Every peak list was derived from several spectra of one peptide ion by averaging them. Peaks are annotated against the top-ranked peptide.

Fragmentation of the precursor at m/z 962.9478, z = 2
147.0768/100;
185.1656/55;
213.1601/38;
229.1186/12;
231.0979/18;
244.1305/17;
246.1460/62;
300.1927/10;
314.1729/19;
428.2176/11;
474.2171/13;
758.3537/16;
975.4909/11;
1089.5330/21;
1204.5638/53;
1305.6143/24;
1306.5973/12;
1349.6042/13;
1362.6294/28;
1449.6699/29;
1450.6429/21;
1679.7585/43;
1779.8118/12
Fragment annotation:
mz,ion
147.0768,y1
246.1460,y2
185.1656,a2
1204.5638,b11
1679.7585,b16
213.1601,b2
1449.6699,b14
1362.6294,b13
1305.6143,b12
1089.5330,b10
231.0979,int TE
1349.6042,y13
1306.5973,b12 isotope
229.1186,y2-NH3
975.4909,b9
300.1927,b3
Proposed peptide: IVSEFGRDANDTGSTEVQ
ID confidence: near certain
Modifications: none
Calculated monoisotopic mass: 1923.8810 Da
Intensity explained: 83%
Bond coverage: 11 of 17
Organism: Escherichia coli
Residues the ladder does not order: I1-V2, E4-F5, G6-A9, T15-E16

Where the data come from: Derived from Escherichia coli. Fragmentation was carried out by HCD.